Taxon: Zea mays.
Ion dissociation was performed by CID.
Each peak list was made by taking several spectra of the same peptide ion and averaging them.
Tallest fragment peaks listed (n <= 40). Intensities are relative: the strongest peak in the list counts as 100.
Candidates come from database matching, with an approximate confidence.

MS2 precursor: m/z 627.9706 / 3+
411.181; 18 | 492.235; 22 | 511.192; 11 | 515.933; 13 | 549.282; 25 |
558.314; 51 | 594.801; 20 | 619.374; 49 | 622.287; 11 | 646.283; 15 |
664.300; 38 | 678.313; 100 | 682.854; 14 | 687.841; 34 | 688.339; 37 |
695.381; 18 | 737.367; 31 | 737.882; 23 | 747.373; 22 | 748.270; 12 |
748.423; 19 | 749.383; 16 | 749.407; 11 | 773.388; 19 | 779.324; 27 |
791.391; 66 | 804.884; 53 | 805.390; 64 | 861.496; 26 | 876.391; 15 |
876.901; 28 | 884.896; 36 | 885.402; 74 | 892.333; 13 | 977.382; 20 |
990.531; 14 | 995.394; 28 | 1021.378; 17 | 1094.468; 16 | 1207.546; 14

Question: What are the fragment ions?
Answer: y5+ = 619.374; y6+ = 748.423; y7+ = 861.496; y8+ = 990.531; y12++ = 747.373; y13++ = 804.884; y14++ = 884.896; b7+ = 892.333; b8+ = 1021.378; b8++ = 511.192; y14-NH3++ = 876.391; prec-NH3+++ = 622.287; y13++ M+1 = 805.390; y14-NH3++ M+1 = 876.901; y14++ M+1 = 885.402

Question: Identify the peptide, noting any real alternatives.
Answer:
* LC(cam)DMEDKELEPLYVK | 99%

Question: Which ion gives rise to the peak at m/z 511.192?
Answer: The ion b8++ accounts for m/z 511.192: the first 8 residues (LCDMEDKE), charge 2+.